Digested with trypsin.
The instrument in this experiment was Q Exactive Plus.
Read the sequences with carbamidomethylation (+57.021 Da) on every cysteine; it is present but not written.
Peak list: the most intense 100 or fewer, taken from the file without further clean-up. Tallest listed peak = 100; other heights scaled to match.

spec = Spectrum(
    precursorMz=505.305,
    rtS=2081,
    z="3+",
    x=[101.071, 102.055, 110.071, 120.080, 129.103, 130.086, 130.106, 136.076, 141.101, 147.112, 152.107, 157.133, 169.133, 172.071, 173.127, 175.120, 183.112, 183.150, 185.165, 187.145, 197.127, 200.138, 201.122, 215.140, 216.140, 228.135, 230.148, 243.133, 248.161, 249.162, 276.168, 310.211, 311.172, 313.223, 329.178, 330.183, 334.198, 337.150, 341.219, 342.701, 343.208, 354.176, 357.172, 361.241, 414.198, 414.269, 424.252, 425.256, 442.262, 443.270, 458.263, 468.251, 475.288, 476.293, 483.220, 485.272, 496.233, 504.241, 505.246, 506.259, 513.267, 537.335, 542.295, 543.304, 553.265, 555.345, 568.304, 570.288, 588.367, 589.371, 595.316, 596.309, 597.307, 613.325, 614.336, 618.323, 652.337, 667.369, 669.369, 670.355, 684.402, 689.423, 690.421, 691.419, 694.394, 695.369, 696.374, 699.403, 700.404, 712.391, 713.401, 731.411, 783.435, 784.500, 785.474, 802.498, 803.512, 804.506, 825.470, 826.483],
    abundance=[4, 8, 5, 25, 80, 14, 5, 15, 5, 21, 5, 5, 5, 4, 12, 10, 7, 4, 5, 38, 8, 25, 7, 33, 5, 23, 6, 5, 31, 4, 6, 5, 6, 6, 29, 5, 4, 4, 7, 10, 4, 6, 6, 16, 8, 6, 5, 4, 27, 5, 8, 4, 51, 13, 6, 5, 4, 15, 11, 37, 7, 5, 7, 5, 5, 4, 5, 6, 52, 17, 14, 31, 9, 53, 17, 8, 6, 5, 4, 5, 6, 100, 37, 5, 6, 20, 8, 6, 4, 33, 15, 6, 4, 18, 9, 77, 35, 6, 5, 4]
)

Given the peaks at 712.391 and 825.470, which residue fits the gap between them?
A residue mass of 113.084, that of leucine or isoleucine (L/I), matches the observed gap of 113.079.

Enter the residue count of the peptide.
14 amino acid residues.

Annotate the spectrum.
y1 +K (147.112) | y2 +T (248.161) | y3 +L (361.241) | y4 +N (475.288) | y5 +I (588.367) | y6 +T (689.423) | y7 +L (802.498) | b2 +AK (200.138) | b3 +L (313.223) | b4 +E (442.262) | b6 +NG (613.325) | b7 +V (712.391) | b8 +L (825.470) | b13^2+ (684.402) | y1-18 (129.103) | y1-17 (130.086) | y2-18 (230.148) | y4-17 (458.263) | y7-18 (784.500) | y7-17 (785.474) | b2-17 (183.112) | b4-18 (424.252) | b6-18 (595.316) | b6-17 (596.309) | b7-18 (694.394) | b7-17 (695.369) | a4 (414.269) | NG internal (172.071) | IN internal (228.135) | LE internal (243.133) | TIN internal (329.178) | LEN internal (357.172) | LENG internal (414.198) | KLEN internal (485.272) | immonium E (102.055) | y1-18 isotope (130.106) | y2 isotope (249.162) | TIN internal isotope (330.183) | b4 isotope (443.270) | y4 isotope (476.293) | y5 isotope (589.371) | b6-17 isotope (597.307) | y6 isotope (690.421) | y6 2nd isotope (691.419) | b7-17 isotope (696.374)

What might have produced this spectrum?
  AKLENGVLTINLTK, probability 99%

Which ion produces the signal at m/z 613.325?
Ion: b6. m/z: 613.325. Corresponds to the first 6 residues (AKLENG), charge 1+.